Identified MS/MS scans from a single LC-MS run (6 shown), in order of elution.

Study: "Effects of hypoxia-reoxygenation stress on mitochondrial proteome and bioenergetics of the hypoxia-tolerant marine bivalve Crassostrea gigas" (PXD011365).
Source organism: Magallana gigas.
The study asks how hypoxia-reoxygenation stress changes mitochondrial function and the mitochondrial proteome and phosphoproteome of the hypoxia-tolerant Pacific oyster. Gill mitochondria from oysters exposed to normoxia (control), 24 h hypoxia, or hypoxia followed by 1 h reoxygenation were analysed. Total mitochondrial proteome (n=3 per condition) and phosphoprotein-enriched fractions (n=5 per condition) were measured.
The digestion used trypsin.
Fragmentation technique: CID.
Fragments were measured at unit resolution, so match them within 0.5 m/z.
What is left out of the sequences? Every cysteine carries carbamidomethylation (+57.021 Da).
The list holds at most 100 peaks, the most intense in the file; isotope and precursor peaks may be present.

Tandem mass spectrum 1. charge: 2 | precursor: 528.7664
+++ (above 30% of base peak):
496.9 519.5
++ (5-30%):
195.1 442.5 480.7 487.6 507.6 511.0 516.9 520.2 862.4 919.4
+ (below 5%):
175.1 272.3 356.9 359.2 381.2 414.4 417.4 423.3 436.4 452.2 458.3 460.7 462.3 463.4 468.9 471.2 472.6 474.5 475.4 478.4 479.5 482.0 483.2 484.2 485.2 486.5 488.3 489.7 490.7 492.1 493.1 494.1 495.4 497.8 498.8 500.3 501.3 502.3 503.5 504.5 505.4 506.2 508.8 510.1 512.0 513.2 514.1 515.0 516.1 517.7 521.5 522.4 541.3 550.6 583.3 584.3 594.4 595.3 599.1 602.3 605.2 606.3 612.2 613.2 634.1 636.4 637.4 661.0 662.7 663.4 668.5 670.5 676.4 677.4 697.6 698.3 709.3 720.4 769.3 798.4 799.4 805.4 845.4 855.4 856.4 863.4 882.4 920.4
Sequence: HGGEAM[+15.9949]VAIR (0.99)
PTMs: oxidation on M6
Monoisotopic mass: 1055.5182 Da
Precursor error: +0.0 ppm
Matched intensity: 20%
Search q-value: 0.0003
Stretches of unproven order: G3-E4, A5-R10
Ions assigned: y6 = 676.4; y8 = 862.4; y9 = 919.4; b2 = 195.1; b4 = 381.2; y8-NH3 = 845.4; parent-H2O++ = 519.5; y8 iso1 = 863.4; y9 iso1 = 920.4

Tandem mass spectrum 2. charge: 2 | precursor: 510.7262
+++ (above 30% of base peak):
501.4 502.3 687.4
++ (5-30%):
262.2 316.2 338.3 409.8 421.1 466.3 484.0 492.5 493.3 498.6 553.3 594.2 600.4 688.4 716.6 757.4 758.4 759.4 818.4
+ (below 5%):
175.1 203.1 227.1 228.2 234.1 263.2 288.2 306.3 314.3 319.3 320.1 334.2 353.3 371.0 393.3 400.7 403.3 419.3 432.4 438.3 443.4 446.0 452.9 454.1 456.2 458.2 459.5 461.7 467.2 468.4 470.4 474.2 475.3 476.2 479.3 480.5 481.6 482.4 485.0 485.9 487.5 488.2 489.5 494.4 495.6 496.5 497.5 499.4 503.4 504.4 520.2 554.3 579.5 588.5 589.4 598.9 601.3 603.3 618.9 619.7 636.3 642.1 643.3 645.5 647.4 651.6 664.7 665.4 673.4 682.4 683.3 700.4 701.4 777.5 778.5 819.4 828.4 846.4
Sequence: DSMSVYYR (0.99)
PTMs: none
Monoisotopic mass: 1019.4382 Da
Precursor error: -0.4 ppm
Matched intensity: 43%
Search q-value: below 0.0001
Stretches of unproven order: D1-S2
Ions assigned: y2 = 338.3; y3 = 501.4; y4 = 600.4; y5 = 687.4; y6 = 818.4; y6++ = 409.8; b2 = 203.1; b3 = 334.2; b4 = 421.1; b5 = 520.2; b6 = 683.3; b7 = 846.4; b3-H2O = 316.2; b4-H2O = 403.3; b6-H2O = 665.4; y4 iso1 = 601.3; y5 iso1 = 688.4; y6 iso1 = 819.4

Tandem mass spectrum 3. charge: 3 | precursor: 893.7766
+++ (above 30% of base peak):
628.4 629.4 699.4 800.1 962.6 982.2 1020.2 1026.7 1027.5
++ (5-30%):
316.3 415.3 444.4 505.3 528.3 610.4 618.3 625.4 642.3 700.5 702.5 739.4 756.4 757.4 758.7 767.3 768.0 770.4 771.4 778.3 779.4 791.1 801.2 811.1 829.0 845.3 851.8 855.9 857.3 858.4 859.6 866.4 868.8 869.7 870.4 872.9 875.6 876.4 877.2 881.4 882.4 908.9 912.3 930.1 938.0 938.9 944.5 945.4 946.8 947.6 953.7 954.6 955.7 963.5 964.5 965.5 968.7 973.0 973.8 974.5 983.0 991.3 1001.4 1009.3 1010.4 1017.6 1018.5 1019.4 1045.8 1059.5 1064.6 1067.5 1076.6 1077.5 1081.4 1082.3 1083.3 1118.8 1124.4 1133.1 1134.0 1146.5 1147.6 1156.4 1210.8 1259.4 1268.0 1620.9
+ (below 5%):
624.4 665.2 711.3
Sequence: VSEVLNNPNNPQNLSDSSAAPSPSLK (0.99)
PTMs: none
Monoisotopic mass: 2678.3148 Da
Precursor error: -2.5 ppm
Matched intensity: 60%
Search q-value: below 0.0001
Stretches of unproven order: V1-V4, P8-N10, P11-L14, P21-S22, P23-S24, L25-K26
Ions assigned: y4 = 444.4; y6 = 628.4; y7 = 699.4; y8 = 770.4; y10 = 944.5; y11 = 1059.5; y12 = 1146.5; y16++ = 800.1; y19++ = 962.6; y20++ = 1019.4; y21++ = 1076.6; y22++ = 1133.1; b4 = 415.3; b5 = 528.3; b6 = 642.3; b7 = 756.4; b10 = 1081.4; b14++ = 767.3; b15 = 1620.9; b15++ = 811.1; b19++ = 991.3; b20++ = 1026.7; b22++ = 1118.8; b24++ = 1210.8; y6-H2O = 610.4; y21-H2O++ = 1067.5; b6-H2O = 624.4; b6-NH3 = 625.4; b7-NH3 = 739.4; b10-NH3 = 1064.6; b19-H2O++ = 982.2; b20-H2O++ = 1017.6; y9 or y17++ = 857.3; y6 iso1 = 629.4; y7 iso1 = 700.5; b7 iso1 = 757.4; y8 iso1 = 771.4; y10 iso1 = 945.4; b10 iso1 = 1082.3; y12 iso1 = 1147.6

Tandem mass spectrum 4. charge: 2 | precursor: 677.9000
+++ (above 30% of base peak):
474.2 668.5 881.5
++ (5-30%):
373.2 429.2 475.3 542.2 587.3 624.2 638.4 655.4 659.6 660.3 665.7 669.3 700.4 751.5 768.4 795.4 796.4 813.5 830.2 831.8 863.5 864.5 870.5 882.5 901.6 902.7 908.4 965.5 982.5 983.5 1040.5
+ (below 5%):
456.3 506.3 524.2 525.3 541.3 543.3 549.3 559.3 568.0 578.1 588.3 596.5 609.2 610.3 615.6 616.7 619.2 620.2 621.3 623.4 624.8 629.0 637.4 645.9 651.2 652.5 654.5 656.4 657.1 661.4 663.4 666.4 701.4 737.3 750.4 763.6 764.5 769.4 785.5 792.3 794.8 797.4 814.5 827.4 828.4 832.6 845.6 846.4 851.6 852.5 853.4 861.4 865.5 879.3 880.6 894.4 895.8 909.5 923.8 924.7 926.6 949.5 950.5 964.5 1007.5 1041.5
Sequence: GSAVNLLLITPEK (0.99)
PTMs: none
Monoisotopic mass: 1353.7868 Da
Precursor error: -1.0 ppm
Matched intensity: 64%
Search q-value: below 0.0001
Stretches of unproven order: G1-V4, P11-K13
Ions assigned: y3 = 373.2; y4 = 474.2; y5 = 587.3; y6 = 700.4; y7 = 813.5; y8 = 926.6; y9 = 1040.5; b5 = 429.2; b6 = 542.2; b7 = 655.4; b8 = 768.4; b9 = 881.5; b10 = 982.5; y7-H2O = 795.4; b6-NH3 = 525.3; b7-H2O = 637.4; b7-NH3 = 638.4; b8-H2O = 750.4; b9-H2O = 863.5; b9-NH3 = 864.5; b10-H2O = 964.5; parent-H2O++ = 668.5; y4 iso1 = 475.3; b6 iso1 = 543.3; y5 iso1 = 588.3; b7 iso1 = 656.4; y6 iso1 = 701.4; b8 iso1 = 769.4; y7-H2O iso1 = 796.4; y7 iso1 = 814.5; b9-NH3 iso1 = 865.5; b9 iso1 = 882.5; b10 iso1 = 983.5; y9 iso1 = 1041.5

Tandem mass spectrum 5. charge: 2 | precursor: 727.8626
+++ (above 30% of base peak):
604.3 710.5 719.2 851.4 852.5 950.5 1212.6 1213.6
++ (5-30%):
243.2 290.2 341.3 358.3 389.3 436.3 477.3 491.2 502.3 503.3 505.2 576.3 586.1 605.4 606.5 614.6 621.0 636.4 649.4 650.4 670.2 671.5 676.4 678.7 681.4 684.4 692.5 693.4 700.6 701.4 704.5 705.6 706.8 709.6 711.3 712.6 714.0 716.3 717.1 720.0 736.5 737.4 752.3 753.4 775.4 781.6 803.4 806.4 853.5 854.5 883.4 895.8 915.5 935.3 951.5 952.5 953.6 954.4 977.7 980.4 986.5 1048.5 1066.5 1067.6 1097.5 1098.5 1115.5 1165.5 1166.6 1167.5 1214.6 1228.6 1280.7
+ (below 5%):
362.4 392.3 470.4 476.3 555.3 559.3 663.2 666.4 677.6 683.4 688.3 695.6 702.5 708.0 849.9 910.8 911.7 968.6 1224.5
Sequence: LEDFVDSFLVDR (0.99)
PTMs: none
Monoisotopic mass: 1453.7089 Da
Precursor error: +1.2 ppm
Matched intensity: 61%
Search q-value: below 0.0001
Stretches of unproven order: none
Ions assigned: y2 = 290.2; y3 = 389.3; y4 = 502.3; y5 = 649.4; y6 = 736.5; y7 = 851.4; y8 = 950.5; y9 = 1097.5; y10 = 1212.6; y11++ = 671.5; b2 = 243.2; b3 = 358.3; b4 = 505.2; b5 = 604.3; b7 = 806.4; b8 = 953.6; b9 = 1066.5; b10 = 1165.5; b11 = 1280.7; b6-H2O = 701.4; b8-H2O = 935.3; b9-H2O = 1048.5; a4 = 477.3; a5 = 576.3; parent-H2O++ = 719.2; y4 iso1 = 503.3; b5 iso1 = 605.4; y5 iso1 = 650.4; y6 iso1 = 737.4; y7 iso1 = 852.5; y8 iso1 = 951.5; b8 iso1 = 954.4; b9 iso1 = 1067.6; y9 iso1 = 1098.5; b10 iso1 = 1166.6; y10 iso1 = 1213.6

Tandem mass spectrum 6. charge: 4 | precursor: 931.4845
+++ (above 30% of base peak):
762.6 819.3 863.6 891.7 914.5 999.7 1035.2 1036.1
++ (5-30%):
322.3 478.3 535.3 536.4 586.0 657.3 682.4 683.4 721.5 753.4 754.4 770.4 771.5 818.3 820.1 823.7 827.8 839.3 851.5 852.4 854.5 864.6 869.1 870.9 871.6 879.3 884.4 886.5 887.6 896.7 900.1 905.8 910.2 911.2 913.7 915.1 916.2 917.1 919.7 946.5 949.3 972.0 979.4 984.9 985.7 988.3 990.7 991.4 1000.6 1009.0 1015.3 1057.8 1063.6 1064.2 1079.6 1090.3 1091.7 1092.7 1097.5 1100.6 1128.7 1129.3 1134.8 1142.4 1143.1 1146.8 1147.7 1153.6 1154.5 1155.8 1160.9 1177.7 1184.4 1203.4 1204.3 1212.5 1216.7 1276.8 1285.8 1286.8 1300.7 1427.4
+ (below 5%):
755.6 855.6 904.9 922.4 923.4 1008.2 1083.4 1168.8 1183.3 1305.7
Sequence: MNLVQAINNTLDLTLATDPTAVLFGEDVAFGGVFR (0.99)
PTMs: none
Monoisotopic mass: 3721.9025 Da
Precursor error: +1.7 ppm
Matched intensity: 44%
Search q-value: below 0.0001
Stretches of unproven order: M1-A6, N9-L13, P19-V22, G25-D27, G32-V33, F34-R35
Ions assigned: y2 = 322.3; y4 = 478.3; y5 = 535.3; y6 = 682.4; y7 = 753.4; y8 = 852.4; y11 = 1153.6; y12 = 1300.7; y17++ = 891.7; y18++ = 949.3; y19++ = 999.7; y20++ = 1035.2; y21++ = 1091.7; y22++ = 1142.4; b6 = 657.3; b7 = 770.4; b8 = 884.4; b16++ = 863.6; b17++ = 914.5; b22++ = 1155.8; b24++ = 1285.8; b22-H2O++ = 1146.8; b23-H2O++ = 1203.4; y5 iso1 = 536.4; y6 iso1 = 683.4; y7 iso1 = 754.4; y11 iso1 = 1154.5